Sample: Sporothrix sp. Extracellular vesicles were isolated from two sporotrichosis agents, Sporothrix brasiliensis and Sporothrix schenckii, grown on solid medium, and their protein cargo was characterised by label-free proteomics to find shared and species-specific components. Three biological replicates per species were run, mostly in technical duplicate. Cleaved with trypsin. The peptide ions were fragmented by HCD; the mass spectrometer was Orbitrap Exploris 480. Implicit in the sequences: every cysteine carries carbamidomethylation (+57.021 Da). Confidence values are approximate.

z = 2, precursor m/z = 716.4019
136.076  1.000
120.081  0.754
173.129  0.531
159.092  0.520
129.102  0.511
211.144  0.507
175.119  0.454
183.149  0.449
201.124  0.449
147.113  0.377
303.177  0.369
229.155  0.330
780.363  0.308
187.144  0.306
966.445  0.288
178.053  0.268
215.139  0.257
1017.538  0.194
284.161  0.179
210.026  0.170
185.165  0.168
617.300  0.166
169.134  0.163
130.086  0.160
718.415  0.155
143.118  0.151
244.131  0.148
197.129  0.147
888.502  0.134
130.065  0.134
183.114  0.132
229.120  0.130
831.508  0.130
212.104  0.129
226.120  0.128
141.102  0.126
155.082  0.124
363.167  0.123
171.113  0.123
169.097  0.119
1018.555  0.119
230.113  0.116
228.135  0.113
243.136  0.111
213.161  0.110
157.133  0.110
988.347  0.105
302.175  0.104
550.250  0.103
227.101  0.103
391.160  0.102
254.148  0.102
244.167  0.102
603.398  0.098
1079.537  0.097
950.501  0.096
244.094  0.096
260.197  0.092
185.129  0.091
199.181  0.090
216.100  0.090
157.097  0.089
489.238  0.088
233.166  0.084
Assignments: y1-H2O at 129.102; y1-NH3 at 130.086; y1 at 147.113; a2 at 173.129; b2-H2O at 183.114; b2 at 201.124; y2 at 260.197; b3-H2O at 284.161; b3 at 302.175; y8 at 888.502; y9 at 1017.538
Rank 1: SLTLEDAETLVLK - confident, 99%
PTMs: none | Molecular formula: C63H110N14O23 | Calculated mass: 1430.7868 Da | Share of listed intensity explained: 21% | Bond coverage: 6 of 12 | Precursor neutral mass: 1430.789 Da | Residues whose order the peaks leave open: S1-L2, D6-V11